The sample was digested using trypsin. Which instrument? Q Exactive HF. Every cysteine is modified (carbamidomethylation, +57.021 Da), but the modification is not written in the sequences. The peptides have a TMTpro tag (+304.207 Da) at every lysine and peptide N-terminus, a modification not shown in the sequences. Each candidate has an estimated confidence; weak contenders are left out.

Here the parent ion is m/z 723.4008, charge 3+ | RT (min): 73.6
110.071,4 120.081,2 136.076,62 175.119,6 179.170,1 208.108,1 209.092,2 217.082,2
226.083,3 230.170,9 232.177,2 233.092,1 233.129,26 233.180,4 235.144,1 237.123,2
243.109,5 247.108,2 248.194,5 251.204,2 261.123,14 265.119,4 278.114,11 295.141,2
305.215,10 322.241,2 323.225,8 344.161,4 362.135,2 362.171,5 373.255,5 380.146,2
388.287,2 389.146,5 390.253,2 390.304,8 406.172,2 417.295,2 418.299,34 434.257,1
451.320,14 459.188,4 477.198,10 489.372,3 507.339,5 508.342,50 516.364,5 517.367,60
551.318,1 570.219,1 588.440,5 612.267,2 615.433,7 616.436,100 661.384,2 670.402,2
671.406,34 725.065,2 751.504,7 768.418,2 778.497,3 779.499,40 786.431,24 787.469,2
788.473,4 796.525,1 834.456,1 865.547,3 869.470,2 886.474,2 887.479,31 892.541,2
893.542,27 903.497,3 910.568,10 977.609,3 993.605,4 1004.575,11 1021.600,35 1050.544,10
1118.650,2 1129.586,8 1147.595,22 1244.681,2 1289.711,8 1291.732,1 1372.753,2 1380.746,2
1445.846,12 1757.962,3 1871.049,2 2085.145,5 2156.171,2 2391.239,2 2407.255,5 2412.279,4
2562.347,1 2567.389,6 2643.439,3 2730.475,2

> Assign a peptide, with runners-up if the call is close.
IVVYNQPYTDYGK
Est. probability: 0.99

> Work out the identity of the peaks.
| m/z | ion |
|---|---|
| 616.436 | b3 |
| 136.076 | imm Y |
| 517.367 | b2 |
| 508.342 | y2 |
| 779.499 | b4 |
| 1021.600 | b6 |
| 671.406 | y3 |
| 418.299 | b1 |
| 887.479 | y5 |
| 893.542 | b5 |
| 233.129 | int PY-CO |
| 786.431 | y4 |
| 1147.595 | y7 |
| 451.320 | y1 |
| 261.123 | int PY |
| 278.114 | int YN |
| 1004.575 | b6-NH3 |
| 477.198 | int PYTD |
| 305.215 | tag ion |
| 1050.544 | y6 |
| 390.304 | a1 |
| 1129.586 | y7-H2O |
| 751.504 | a4 |
| 243.109 | int NQ |
| 362.171 | int PYT |
| 588.440 | a3 |
| 993.605 | a6 |
| 344.161 | int PYT-H2O |
| 265.119 | int YT |
| 865.547 | a5 |
| 489.372 | a2 |
| 869.470 | y5-H2O |
| 1118.650 | b7 |
| 406.172 | int YNQ |
| 380.146 | int YTD |
| 217.082 | int TD |
| 362.135 | int YTD-H2O |
| 247.108 | int YT-H2O |
| 768.418 | y4-H2O |
| 237.123 | int YT-CO |

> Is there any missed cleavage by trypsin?
No missed sites.

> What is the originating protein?
Carboxypeptidase Q (Cpq, Q6IRK9), residues 170 to 182 (other genes whose proteins hold it: 1).